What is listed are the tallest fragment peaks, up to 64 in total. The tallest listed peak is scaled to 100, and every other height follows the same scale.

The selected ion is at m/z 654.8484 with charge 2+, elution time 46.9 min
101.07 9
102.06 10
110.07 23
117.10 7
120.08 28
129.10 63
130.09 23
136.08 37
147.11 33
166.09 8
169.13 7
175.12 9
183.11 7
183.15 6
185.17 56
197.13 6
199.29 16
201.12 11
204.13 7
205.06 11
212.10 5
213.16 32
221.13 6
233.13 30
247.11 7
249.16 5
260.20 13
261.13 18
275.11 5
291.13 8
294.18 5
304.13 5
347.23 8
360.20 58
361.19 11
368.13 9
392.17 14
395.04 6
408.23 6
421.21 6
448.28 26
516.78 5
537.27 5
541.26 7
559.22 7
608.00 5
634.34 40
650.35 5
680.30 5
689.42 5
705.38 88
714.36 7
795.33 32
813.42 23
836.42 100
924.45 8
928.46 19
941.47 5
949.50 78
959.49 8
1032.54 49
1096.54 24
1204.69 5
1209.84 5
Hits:
  LVM(+15.99)LMAGETSIK (confidence 0.40)
  IVM(+15.99)LMAGETSIK (confidence 0.40)
  IVM(+15.99)IMAGETSIK (confidence 0.15)
Measured neutral mass: 1307.682 Da
Ion assignments (top candidate):
mz,ion
102.06,imm. E
129.10,y1-H2O
130.09,y1-NH3
147.11,y1
183.11,int SI-H2O
185.17,a2
201.12,int SI
213.16,b2
233.13,int M(+15.99)L-CO
247.11,int VM(+15.99)
260.20,y2
261.13,int M(+15.99)L
347.23,y3
360.20,b3
392.17,int M(+15.99)LM
448.28,y4
634.34,y6
705.38,y7
836.42,y8
949.50,y9
1032.54,y10-CH4SO
1096.54,y10

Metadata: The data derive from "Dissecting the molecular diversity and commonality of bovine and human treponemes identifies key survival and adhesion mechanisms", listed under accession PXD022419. Proteolysis: trypsin. The measurements were made on Q Exactive.